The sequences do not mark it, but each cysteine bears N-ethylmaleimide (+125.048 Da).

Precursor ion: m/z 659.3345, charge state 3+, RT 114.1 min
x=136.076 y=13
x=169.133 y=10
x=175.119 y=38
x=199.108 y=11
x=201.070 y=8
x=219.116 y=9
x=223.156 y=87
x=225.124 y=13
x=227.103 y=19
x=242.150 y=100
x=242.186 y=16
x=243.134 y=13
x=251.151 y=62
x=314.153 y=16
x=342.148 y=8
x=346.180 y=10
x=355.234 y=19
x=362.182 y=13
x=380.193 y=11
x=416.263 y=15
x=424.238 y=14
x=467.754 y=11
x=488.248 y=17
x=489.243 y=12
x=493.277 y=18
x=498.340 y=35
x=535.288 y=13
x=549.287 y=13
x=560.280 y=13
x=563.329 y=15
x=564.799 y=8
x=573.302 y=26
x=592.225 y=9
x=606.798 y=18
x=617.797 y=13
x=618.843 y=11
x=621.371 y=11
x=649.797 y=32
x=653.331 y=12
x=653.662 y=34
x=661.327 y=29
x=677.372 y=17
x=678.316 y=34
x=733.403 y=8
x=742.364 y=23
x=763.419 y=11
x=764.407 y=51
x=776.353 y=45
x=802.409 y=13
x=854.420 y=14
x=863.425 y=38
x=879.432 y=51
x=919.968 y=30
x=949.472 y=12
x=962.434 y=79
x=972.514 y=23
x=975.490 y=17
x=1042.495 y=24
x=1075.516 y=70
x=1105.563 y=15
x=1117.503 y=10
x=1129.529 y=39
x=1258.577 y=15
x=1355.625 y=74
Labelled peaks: immonium Y at 136.076, y1 at 175.119, internal PE-CO at 199.108, a2 at 223.156, internal IE-H2O at 225.124, internal PE at 227.103, internal IQ at 242.150, internal LK at 242.186, internal IE at 243.134, b2 at 251.151, b3-H2O at 362.182, b3 at 380.193, y3 at 416.263, b7++ at 424.238, b8++ at 467.754, b4 at 493.277, b9++ at 549.287, y4 at 563.329, internal PESYD at 592.225, b10++ at 606.798, b5 at 621.371, precursor-H2O+++ at 653.331, precursor-NH3+++ at 653.662, y5 at 677.372, y11++ at 678.316, y12++ at 742.364, y6 at 764.407, y14-H2O++ at 854.420, y14++ at 863.425, y7 at 879.432, y15++ at 919.968, y8 at 1042.495, y9 at 1129.529, y10 at 1258.577, y11 at 1355.625
Sequences that fit:
  HIELKPESYDSNFIQR	confident, 99%
Molecular formula: C88H134N24O28 | Calculated monoisotopic mass: 1974.9799 Da | Precursor error: +0.9 ppm | Bond coverage: 14 of 15 | Species: Drosophila melanogaster | Observed mass: 1974.982 Da | Order taken from the database: I14-Q15

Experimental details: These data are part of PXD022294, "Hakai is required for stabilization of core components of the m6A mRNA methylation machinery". Sample: Drosophila melanogaster. Recorded for this sample: strain: S2R+; material: cells; genotype: control knockdown (lacZ dsRNA). Proteins were cut into peptides with trypsin. Spectra from Q Exactive Plus, fragmentation method HCD.